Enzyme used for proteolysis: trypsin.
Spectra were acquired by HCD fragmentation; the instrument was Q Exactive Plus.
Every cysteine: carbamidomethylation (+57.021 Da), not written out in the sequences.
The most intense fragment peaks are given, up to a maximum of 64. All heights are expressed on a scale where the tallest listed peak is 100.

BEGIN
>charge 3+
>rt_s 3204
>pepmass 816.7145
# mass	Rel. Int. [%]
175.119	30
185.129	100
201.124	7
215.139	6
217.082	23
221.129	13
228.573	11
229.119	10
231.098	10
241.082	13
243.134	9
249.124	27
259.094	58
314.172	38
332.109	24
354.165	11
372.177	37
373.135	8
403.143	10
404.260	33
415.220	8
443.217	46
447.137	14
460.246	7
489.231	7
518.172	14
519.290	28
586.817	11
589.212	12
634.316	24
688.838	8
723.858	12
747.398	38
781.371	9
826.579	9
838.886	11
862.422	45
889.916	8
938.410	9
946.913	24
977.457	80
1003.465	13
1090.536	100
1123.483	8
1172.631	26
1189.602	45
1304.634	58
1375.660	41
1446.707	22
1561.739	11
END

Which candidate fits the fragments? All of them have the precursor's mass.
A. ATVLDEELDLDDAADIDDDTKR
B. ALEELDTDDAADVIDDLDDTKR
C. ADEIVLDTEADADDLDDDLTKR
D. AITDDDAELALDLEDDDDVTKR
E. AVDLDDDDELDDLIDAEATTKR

Candidate B: ALEELDTDDAADVIDDLDDTKR. Matched fragment ions of the b and y series: 7 for A, 22 for B, 5 for C, 3 for D and 2 for E.

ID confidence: 0.99
Peaks accounted for:
- y1, 175.12
- b2, 185.13
- internal LD-CO, 201.12
- internal LE-CO, 215.14
- internal DT, 217.08
- internal LD, 229.12
- internal EE-CO, 231.10
- internal EE-H2O, 241.08
- internal LE, 243.13
- internal EE, 259.09
- b3, 314.17
- internal DTD, 332.11
- internal LEE-H2O, 354.17
- internal LEE, 372.18
- internal DDAA, 373.14
- internal TDDA, 403.14
- y3, 404.26
- a4, 415.22
- b4, 443.22
- internal DTDD, 447.14
- y8 2+, 489.23
- y4, 519.29
- y5, 634.32
- y13 2+, 723.86
- y6, 747.40
- y14 2+, 781.37
- y15 2+, 838.89
- y7, 862.42
- y17-NH3 2+, 938.41
- y17 2+, 946.91
- y8, 977.46
- y18 2+, 1003.47
- y9, 1090.54
- y10, 1189.60
- y11, 1304.63
- y12, 1375.66
- y13, 1446.71
- y14, 1561.74